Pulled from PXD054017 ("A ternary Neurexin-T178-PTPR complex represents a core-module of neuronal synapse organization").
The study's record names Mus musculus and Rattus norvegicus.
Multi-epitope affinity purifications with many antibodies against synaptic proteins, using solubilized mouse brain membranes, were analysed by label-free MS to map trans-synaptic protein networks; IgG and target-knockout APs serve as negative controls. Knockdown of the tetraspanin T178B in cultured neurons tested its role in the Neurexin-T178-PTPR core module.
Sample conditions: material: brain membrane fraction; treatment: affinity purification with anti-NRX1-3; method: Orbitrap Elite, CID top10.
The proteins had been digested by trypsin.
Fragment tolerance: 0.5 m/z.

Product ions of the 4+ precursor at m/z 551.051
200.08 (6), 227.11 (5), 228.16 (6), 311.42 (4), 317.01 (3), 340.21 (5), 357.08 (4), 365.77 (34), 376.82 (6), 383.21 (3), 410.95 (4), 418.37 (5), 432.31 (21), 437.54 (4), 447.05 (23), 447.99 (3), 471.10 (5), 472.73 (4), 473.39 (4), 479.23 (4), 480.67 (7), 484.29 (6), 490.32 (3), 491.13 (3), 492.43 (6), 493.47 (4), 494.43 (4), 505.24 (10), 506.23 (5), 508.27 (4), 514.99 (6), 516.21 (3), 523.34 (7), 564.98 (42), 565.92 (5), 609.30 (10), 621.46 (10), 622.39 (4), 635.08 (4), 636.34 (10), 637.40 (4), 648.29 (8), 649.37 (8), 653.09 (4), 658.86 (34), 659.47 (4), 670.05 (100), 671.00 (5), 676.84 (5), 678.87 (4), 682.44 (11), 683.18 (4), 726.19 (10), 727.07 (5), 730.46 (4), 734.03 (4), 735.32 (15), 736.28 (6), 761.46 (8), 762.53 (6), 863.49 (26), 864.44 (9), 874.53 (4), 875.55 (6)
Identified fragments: 730.46 is y(6)+, 365.77 is y(6)++, 564.98 is y(10)++, 621.46 is y(11)++ +L, 670.05 is y(12)++ +P, 447.05 is y(12)+++, 734.03 is y(13)++ +Q, 658.86 is y(18)+++, 682.44 is y(19)+++ +A, 228.16 is b(2)+ +[+57.0215]-VA, 735.32 is b(7)+, 863.49 is b(8)+ +Q, 432.31 is b(8)++, 736.28 is b(7)+ iso1, 864.44 is b(8)+ iso1
Proposed peptides:
#1 [+57.0215]-VAAGHELQPLAIVDQRPSSR (0.75)
#2 VAAGH[+57.0215]ELQPLAIVDQRPSSR (0.05)
The site of the modification is ambiguous.
Observed mass: 2200.175 Da